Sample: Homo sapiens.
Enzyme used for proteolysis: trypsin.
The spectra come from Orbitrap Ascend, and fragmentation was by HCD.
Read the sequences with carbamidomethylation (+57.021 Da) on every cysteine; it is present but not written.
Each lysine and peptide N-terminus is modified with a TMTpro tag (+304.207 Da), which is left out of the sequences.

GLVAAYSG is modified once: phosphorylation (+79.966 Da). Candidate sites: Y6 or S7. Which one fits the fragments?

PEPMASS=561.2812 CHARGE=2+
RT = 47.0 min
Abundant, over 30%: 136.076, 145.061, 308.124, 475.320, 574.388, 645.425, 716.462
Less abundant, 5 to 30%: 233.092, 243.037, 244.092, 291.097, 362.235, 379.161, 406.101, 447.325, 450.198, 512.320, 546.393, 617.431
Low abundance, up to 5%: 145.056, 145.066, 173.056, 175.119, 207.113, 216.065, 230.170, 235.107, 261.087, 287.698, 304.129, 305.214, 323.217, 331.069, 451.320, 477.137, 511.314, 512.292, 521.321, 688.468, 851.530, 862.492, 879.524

A modification at S7 accounts for y2 at 243.037 and b6 at 879.524, whereas one at Y6 does not. Site: S7. Peptide: GLVAAYS[Phospho]G.

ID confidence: 99%
Marked peaks: 645.425: b4, 136.076: immonium Y, 716.462: b5, 574.388: b3, 308.124: y3-H3PO4, 475.320: b2, 145.061: y2-H3PO4, 379.161: y4-H3PO4, 447.325: a2, 362.235: b1, 546.393: a3, 243.037: y2, 450.198: y5-H3PO4, 406.101: y3, 617.431: a4, 688.468: a5, 512.292: prec-H3PO4^2, 879.524: b6, 207.113: int(AY-CO), 851.530: a6, 235.107: int(AY), 305.214: whole tag, 477.137: y4, 331.069: int(YS[Phospho])